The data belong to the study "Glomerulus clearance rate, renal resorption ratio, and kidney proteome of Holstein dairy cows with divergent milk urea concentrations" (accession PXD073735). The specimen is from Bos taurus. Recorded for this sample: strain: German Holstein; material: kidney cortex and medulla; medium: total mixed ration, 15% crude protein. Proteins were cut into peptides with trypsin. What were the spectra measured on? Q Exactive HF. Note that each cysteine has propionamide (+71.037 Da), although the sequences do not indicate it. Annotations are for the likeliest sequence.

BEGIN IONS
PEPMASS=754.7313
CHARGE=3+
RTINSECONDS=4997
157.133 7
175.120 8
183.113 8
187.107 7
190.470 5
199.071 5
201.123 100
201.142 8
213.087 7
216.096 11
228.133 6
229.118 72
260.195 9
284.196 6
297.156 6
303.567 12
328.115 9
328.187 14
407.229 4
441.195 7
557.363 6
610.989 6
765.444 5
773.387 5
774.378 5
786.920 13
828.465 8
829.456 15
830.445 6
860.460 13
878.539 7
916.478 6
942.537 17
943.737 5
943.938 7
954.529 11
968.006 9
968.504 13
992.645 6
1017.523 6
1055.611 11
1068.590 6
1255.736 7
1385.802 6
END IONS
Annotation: [(187.107, "VS internal"), (201.123, "a2+"), (216.096, "SQ internal"), (229.118, "b2+"), (260.195, "y2+"), (328.187, "b3+"), (407.229, "y3+"), (786.920, "y14++"), (829.456, "y7+"), (860.460, "y15++"), (878.539, "y8-CH4SO+"), (942.537, "y8+"), (968.006, "y17++"), (968.504, "y17++ M+1"), (1017.523, "y18++"), (1055.611, "y9+"), (1255.736, "y11+")]
Call: DIVSQFGMETVILHTALM(ox)LK (confidence 99%)
Modifications: oxidation on M18; Chemical formula: C101H168N24O30S2; Matched intensity: 64%; Cleavages seen: 10 of 19; Protein match: DENN domain containing 10 (DENND10, A0ABI0NIS7); Residues: 163-182; Taxon: Bos taurus; Order not fixed by the main ion series: D1-I2, S4-Q5, G7-E9, T10-V11, H14-L17, L19-K20